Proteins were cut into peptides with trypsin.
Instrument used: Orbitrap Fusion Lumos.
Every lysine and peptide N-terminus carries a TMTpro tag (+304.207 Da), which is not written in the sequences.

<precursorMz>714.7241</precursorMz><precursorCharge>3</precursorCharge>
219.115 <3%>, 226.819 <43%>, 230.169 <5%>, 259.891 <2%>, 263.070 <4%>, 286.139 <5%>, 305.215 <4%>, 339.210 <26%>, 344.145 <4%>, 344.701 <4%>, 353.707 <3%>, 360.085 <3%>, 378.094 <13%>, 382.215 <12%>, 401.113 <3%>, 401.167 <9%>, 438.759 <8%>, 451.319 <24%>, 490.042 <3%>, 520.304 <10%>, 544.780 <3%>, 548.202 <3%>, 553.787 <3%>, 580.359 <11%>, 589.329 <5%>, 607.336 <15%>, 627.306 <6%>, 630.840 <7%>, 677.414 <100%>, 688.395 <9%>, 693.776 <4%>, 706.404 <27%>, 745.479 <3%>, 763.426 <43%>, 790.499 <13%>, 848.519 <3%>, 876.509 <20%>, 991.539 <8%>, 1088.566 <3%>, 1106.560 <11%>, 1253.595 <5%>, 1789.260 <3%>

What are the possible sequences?
SGASVGIDDM[Oxidation]VIPEK
Confidence in the match: confident, 99%
Competing matches: n/a

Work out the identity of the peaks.
677.414: y(3), 763.426: b(6), 706.404: b(5), 339.210: y(3)(2+), 451.319: y(1), 876.509: b(7), 607.336: b(4), 378.094: DDM[Oxidation] internal, 790.499: y(4), 580.359: y(2), 1106.560: b(9), 520.304: b(3), 401.167: GIDD internal, 688.395: b(5)-18, 991.539: b(8), 589.329: b(4)-18, 286.139: GID internal, 1253.595: b(10), 263.070: DM[Oxidation] internal, 305.215: cleaved tag, 344.145: IDD internal, 848.519: a(7)